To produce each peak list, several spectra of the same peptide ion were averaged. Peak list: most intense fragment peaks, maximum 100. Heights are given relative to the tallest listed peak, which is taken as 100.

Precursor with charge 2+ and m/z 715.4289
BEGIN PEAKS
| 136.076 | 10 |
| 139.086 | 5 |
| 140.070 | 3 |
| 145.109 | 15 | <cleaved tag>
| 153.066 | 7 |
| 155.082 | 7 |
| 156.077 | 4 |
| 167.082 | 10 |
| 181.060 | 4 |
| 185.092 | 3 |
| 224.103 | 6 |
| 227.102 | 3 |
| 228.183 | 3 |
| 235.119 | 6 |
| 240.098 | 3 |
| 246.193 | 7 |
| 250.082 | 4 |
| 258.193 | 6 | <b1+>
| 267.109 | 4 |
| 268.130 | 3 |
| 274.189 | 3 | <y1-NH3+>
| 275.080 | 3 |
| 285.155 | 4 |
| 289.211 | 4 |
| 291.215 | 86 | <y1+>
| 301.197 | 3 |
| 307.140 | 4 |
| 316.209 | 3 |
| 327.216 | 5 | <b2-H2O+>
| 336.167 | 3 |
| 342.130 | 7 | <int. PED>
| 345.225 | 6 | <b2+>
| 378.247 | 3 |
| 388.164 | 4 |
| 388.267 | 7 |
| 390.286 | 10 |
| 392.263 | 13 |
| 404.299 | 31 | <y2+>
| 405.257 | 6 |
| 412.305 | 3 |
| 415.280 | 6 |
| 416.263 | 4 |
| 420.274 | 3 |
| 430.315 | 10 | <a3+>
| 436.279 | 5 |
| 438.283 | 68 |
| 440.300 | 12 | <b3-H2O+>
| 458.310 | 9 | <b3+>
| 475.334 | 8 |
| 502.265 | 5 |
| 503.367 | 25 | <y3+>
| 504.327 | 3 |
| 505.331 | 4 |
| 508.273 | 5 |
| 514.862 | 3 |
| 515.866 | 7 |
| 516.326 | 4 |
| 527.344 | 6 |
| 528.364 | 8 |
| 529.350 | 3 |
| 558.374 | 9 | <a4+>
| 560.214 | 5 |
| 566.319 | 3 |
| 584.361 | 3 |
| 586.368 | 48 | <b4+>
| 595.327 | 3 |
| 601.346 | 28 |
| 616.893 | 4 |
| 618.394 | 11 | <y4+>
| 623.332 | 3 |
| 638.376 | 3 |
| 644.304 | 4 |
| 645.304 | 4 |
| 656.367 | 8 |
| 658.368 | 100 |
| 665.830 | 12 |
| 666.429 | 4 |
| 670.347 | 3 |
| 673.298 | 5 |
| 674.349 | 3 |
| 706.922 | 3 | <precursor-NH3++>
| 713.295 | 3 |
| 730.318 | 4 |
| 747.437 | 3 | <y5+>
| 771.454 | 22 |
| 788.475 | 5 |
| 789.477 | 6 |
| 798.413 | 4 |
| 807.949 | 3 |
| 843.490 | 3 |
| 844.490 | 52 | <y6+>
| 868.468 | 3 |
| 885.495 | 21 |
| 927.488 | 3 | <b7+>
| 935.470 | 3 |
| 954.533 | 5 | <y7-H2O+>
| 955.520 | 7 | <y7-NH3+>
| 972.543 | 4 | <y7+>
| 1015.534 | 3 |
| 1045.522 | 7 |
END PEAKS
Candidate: [+144.1021]-ISIQPEDVLK[+144.1021]
How sure: very strong
Other contenders: none
Elemental formula: C59[13C]6H112N14[15N]2O19; Explained intensity: 38%; Bonds covered: 9 of 9; Taxon: Plasmodium falciparum; Residues whose order the peaks leave open: none

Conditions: Taxonomy: Plasmodium falciparum. The spectra were recorded with HCD fragmentation.